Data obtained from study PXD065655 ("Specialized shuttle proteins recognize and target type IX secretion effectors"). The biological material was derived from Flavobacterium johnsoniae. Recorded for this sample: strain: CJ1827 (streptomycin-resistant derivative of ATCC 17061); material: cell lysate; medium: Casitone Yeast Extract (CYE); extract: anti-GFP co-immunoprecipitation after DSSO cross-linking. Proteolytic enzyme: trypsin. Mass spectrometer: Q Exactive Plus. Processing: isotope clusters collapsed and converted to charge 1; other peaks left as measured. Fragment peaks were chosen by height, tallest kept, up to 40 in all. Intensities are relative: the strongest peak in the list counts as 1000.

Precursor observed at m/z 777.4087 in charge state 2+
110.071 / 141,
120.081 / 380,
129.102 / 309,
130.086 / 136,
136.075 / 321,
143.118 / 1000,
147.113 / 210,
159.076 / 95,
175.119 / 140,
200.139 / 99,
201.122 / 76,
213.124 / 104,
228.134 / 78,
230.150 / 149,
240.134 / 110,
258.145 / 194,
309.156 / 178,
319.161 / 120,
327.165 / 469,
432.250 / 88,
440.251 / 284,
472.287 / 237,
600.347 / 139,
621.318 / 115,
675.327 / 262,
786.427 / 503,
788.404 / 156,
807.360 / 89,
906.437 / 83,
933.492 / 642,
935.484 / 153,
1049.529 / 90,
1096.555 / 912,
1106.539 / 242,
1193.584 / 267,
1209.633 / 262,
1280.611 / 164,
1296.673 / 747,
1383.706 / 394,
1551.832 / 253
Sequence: [Carbamidomethyl]-ISSIYFWQPTVR
Reliability: 80%
Observed mass: 1552.803 Da
Ion assignments: 175.12 is y1, 472.29 is y4, 600.35 is y5, 786.43 is y6, 933.49 is y7, 1096.56 is y8, 1209.63 is y9, 1296.67 is y10, 1383.71 is y11, 258.15 is b2, 621.32 is b5, 240.13 is b2-H2O, 327.17 is b3-H2O, 440.25 is b4-H2O, 143.12 is a1, 230.15 is a2, 201.12 is int SI, 120.08 is imm(F), 136.08 is imm(Y)